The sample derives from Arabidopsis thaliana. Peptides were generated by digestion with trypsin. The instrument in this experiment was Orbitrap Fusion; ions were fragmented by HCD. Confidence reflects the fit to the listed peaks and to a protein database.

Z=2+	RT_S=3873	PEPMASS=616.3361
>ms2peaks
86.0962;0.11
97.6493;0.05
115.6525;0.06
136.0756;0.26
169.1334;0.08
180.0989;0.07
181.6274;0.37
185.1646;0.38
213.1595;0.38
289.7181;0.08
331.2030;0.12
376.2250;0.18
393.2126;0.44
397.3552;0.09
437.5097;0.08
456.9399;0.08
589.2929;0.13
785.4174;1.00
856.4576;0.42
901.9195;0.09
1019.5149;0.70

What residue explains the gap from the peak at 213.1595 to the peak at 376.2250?
The match is tyrosine (Y): gap 163.0655, residue mass 163.0633.

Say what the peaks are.
331.2030 y3, 589.2929 y5, 785.4174 y7, 393.2126 y7 2+, 856.4576 y8, 1019.5149 y9, 213.1595 b2, 376.2250 b3, 185.1646 a2, 86.0962 immonium L/I, 136.0756 immonium Y

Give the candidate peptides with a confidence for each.
VLYAPVEEVGR
Confidence: near certain

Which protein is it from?
(thale cress) hypothetical protein (At3g16220, A0A7G2EQP8), residues 149 to 159; it is shared, with other genes numbering 3.

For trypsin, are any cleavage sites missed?
There are none.

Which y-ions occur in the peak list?
y3, y5, y7, y8 and y9.

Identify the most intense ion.
m/z 785.4174 is assigned as y7, that is, the last 7 residues (PVEEVGR), charge 1+.